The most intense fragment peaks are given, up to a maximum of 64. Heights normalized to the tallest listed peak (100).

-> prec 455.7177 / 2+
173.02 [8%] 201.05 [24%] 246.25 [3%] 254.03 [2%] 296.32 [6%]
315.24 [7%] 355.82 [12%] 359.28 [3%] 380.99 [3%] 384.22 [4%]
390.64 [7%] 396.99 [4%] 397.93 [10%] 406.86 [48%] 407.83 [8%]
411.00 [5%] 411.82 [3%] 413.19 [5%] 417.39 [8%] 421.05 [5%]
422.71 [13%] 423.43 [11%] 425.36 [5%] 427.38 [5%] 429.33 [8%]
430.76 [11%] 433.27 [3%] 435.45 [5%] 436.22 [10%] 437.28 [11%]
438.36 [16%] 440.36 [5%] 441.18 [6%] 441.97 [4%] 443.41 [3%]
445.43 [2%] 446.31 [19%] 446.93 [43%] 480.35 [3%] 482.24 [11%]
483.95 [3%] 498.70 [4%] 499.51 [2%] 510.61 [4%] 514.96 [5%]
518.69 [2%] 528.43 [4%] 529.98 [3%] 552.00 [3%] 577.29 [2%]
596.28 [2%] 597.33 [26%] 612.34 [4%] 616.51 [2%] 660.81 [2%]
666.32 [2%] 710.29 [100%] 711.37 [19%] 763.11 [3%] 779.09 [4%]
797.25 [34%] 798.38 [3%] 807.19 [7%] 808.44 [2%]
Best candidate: LSLDS[Phospho]PAK
Certainty: near certain, 99%
Modifications: phosphorylation on S5; Formula: C36H64N9O16P; Error: -0.0 ppm; Intensity explained: 59%; Cleavages seen: 5 of 7; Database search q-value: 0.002; Observed mass: 909.421 Da; Residues the ladder does not order: P6-K8
Fragment assignments: 173.02 (a2) | 201.05 (b2) | 296.32 (b3-H2O) | 315.24 (y3) | 355.82 (y6++) | 384.22 (y4-H3PO4) | 406.86 (prec-H3PO4++) | 429.33 (b4) | 446.93 (prec-H2O++) | 482.24 (y4) | 596.28 (b5) | 597.33 (y5) | 612.34 (y6-H3PO4) | 666.32 (b7-H3PO4) | 710.29 (y6) | 711.37 (y6 iso1) | 797.25 (y7) | 798.38 (y7 iso1)

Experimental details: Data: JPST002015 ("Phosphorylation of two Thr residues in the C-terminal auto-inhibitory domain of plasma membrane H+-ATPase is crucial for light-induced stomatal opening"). Origin (species): Arabidopsis thaliana. Experimental condition: material: guard cell protoplasts; extract: phosphopeptides (HAMMOC enrichment). Protease: trypsin. The experiment used LTQ Orbitrap as its mass spectrometer. Fragment masses are of low resolution, good to about 0.5 m/z.